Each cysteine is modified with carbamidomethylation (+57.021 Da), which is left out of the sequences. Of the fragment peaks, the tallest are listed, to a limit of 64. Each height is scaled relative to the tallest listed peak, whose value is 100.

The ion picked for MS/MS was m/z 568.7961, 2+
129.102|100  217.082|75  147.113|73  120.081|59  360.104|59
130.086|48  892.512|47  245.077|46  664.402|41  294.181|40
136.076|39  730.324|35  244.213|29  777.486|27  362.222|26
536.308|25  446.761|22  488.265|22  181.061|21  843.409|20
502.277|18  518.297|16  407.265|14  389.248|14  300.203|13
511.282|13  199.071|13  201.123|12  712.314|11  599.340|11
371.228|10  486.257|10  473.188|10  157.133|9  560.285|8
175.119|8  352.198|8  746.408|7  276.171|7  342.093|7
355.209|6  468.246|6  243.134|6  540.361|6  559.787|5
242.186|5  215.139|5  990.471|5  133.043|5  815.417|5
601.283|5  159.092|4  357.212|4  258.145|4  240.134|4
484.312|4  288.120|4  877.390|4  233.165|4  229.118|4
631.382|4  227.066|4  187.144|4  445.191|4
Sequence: DEDLKEIFK
Probability: 0.99
Mods: none
Molecular formula: C51H81N11O18
Precursor mass error: +1.4 ppm
Backbone bonds with an ion: 8 of 8
Source protein: Enhancer binding protein-2, putative (EHI_182670, C4LV48)
Fragment matches:
- imm. F, 120.08
- y1-H2O, 129.10
- y1-NH3, 130.09
- y1, 147.11
- internal-DL-CO, 201.12
- internal-EI-CO, 215.14
- a2, 217.08
- b2-H2O, 227.07
- internal-DL, 229.12
- internal-KE-H2O, 240.13
- internal-LK, 242.19
- internal-EI, 243.13
- b2, 245.08
- internal-KE, 258.15
- y2-H2O, 276.17
- y2, 294.18
- b3-H2O, 342.09
- internal-DLK, 357.21
- b3, 360.10
- internal-LKE, 371.23
- y6^2, 389.25
- y3, 407.27
- a4, 445.19
- y7^2, 446.76
- b4, 473.19
- internal-LKEI, 484.31
- internal-EDLK, 486.26
- y8-H2O^2, 502.28
- y8^2, 511.28
- y4-H2O, 518.30
- y4, 536.31
- precursor-H2O^2, 559.79
- precursor-NH3^2, 560.29
- b5, 601.28
- y5, 664.40
- b6-H2O, 712.31
- b6, 730.32
- y6, 777.49
- a7, 815.42
- b7, 843.41
- y7, 892.51
- b8, 990.47

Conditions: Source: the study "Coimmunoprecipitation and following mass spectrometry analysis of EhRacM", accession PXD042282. Derived from Entamoeba histolytica HM-1:IMSS. Peptides were produced with trypsin as the protease. Spectra from Orbitrap Fusion Lumos.